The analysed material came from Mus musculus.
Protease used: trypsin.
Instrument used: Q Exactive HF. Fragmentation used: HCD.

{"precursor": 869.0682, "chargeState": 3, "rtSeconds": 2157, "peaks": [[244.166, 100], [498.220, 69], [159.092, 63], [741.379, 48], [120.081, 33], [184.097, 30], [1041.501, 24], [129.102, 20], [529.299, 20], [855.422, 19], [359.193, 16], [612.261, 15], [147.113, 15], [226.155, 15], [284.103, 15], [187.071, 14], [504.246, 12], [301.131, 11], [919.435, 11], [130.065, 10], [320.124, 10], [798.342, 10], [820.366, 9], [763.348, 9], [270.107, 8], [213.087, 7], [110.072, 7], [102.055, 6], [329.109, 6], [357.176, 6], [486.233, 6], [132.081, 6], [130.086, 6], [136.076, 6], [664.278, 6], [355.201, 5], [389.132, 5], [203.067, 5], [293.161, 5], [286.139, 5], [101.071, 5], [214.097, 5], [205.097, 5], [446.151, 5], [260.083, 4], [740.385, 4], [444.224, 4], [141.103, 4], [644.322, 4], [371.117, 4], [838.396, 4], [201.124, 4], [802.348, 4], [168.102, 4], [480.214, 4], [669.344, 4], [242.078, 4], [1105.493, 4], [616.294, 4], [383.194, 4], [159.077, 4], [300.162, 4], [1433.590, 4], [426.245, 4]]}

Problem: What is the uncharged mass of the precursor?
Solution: The m/z less the proton mass (1.00728), all multiplied by 3, is 2604.183 Da.

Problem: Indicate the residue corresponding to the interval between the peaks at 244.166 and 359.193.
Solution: The step is 115.027; aspartate (D) has residue mass 115.027 and matches it.

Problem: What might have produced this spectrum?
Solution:
1) FGAK(succ)C(cam)VGVGESDGSIWNPDGIDPK: firm, 99%

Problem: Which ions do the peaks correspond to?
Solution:
mz,ion
102.055,immonium E
120.081,immonium F
129.102,y1-H2O
130.086,y1-NH3
147.113,y1
159.077,int(GE-CO)
159.092,immonium W
187.071,int(GE)
201.124,int(SI)
203.067,int(SD)
205.097,b2
213.087,int(PD)
226.155,y2-H2O
244.166,y2
270.107,int(PDG)
286.139,int(VGE)
301.131,int(WN)
357.176,int(GAK(succ))
359.193,y3
383.194,int(PDGI)
389.132,int(GESD)
444.224,int(GSIW)
480.214,b9-NH3++
486.233,b4-H2O
498.220,int(PDGID)
504.246,b4
529.299,y5
644.322,y6
664.278,b5
741.379,y7
763.348,b6
802.348,b7-H2O
820.366,b7
838.396,y8-NH3
855.422,y8
919.435,b8
1041.501,y9
1105.493,b10
1433.590,b14-H2O

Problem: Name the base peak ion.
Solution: You are looking at y2 at m/z 244.166, which corresponds to the last 2 residues (PK), charge 1+.

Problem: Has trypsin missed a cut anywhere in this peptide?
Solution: No.

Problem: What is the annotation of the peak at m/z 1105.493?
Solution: The peak at m/z 1105.493 comes from b10, that is, the first 10 residues (FGAKCVGVGE), charge 1+.

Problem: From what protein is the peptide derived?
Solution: Glutamate dehydrogenase 1, mitochondrial (Glud1, P26443), residues 323 to 346.